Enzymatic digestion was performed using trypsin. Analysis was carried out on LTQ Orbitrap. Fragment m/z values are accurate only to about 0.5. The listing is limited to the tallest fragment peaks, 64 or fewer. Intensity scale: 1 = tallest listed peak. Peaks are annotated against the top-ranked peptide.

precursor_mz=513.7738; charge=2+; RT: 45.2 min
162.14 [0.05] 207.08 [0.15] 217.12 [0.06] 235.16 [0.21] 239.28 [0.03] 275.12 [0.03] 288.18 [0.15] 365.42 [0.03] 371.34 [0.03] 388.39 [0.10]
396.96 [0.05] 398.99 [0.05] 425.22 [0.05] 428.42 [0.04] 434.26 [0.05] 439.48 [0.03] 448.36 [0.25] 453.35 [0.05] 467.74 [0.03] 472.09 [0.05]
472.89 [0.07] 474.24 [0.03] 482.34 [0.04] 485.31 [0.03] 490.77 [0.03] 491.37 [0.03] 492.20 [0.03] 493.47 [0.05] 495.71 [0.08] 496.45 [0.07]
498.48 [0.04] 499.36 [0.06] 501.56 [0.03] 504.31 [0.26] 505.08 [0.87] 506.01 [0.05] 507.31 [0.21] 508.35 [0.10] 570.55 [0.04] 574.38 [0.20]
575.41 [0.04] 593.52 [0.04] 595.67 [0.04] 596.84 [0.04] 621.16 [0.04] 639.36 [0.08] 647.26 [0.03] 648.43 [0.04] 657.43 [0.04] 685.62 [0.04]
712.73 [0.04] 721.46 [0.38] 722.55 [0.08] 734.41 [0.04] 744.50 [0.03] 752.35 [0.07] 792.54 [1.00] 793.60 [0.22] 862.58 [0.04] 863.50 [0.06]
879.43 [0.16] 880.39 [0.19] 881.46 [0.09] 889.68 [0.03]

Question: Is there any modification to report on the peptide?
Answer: No, none to report.

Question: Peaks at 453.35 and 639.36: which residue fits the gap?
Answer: Difference 186.01, in line with tryptophan (W) (residue mass 186.08).

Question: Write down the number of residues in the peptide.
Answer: 8 residues long.

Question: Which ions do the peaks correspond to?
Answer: {"y2+ +QK": 275.12, "y3+ +L": 388.39, "y4+ +W": 574.38, "y5+ +F": 721.46, "y6+ +A": 792.54, "y7+ +S": 879.43, "b2+ +FS": 235.16, "b4+ +AF": 453.35, "b5+ +W": 639.36, "b6+ +L": 752.35, "b7+ +Q": 880.39, "y3-NH3+": 371.34, "b2-H2O+": 217.12, "b3-H2O+": 288.18, "b6-H2O+": 734.41, "b7-NH3+": 863.50, "a2+": 207.08, "p-H2O++": 505.08, "y4+ isotope": 575.41, "y5+ isotope": 722.55, "y6+ isotope": 793.60, "b7+ isotope": 881.46}

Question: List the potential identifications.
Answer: FSAFWLQK, secure

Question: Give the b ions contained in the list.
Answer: b2, b4, b5, b6 and b7.